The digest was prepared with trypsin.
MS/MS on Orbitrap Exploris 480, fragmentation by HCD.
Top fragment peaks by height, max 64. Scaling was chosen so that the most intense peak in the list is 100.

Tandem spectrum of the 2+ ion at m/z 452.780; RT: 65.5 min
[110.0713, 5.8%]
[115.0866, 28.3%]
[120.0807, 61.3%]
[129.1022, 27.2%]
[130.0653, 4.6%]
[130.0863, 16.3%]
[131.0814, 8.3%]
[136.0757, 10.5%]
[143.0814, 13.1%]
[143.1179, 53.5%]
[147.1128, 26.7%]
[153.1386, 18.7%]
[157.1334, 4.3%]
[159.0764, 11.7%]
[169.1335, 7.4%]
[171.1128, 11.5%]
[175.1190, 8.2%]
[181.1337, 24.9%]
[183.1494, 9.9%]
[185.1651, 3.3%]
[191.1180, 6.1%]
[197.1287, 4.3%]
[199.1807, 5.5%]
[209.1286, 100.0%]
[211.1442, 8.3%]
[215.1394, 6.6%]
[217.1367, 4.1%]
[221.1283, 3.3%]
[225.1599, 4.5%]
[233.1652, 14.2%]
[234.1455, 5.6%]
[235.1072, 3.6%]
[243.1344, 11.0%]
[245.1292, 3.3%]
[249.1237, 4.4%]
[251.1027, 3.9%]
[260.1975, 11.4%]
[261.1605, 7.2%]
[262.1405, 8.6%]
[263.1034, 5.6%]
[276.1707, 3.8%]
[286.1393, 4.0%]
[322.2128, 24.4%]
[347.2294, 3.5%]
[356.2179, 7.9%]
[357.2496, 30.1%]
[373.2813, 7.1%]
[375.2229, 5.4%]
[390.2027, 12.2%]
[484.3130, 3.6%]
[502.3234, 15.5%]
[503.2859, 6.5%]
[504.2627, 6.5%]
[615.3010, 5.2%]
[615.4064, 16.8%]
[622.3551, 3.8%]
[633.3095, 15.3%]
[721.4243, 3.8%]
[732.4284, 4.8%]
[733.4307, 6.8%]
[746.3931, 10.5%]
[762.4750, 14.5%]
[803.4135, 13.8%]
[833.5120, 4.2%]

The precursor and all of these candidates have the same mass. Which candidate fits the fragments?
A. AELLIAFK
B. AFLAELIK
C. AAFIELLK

Candidate C.

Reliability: 99%
Ions assigned: y1 (147.1128); y2 (260.1975); y3 (373.2813); y4 (502.3234); y5 (615.4064); y6 (762.4750); y7 (833.5120); b2 (143.0814); y1-18 (129.1022); y1-17 (130.0863); y4-18 (484.3130); a2 (115.0866); internal-IEL (356.2179); internal-FIE (390.2027); internal-FIEL (503.2859); imm F (120.0807)